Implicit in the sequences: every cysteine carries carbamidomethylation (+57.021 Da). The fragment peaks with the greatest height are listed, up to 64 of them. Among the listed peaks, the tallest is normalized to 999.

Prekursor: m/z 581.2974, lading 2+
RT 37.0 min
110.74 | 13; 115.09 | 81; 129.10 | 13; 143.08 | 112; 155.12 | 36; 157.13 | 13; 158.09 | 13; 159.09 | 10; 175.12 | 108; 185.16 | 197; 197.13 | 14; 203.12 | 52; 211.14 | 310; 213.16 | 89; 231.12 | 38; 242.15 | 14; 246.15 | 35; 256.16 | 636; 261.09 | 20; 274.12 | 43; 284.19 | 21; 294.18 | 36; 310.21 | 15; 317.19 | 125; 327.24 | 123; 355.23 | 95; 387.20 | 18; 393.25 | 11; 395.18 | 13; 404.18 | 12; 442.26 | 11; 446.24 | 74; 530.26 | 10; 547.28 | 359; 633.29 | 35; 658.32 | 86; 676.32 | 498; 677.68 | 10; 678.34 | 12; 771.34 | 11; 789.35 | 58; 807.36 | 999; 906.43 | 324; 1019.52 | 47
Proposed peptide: AALVMQ(+0.98)TEAAR
Est. probability: 99%
Modified residues: deamidation on Q6 | Precursor neutral mass: 1160.580 Da | Order not shown by the fragments: none
Assigned peaks: 115.09 is a(2)+; 143.08 is b(2)+; 158.09 is y(1)-NH3+; 175.12 is y(1)+; 185.16 is internal-LV-CO; 203.12 is internal-VM-CO; 213.16 is internal-LV; 231.12 is internal-VM; 246.15 is y(2)+; 256.16 is b(3)+; 261.09 is internal-MQ(+0.98); 284.19 is internal-ALV; 317.19 is y(3)+; 327.24 is a(4)+; 355.23 is b(4)+; 395.18 is y(7)-H2O++; 404.18 is y(7)++; 446.24 is y(4)+; 530.26 is y(5)-NH3+; 547.28 is y(5)+; 658.32 is y(6)-H2O+; 676.32 is y(6)+; 789.35 is y(7)-H2O+; 807.36 is y(7)+; 906.43 is y(8)+; 1019.52 is y(9)+

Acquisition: The analysed material came from Homo sapiens. Cleaved with trypsin. Acquired with HCD fragmentation.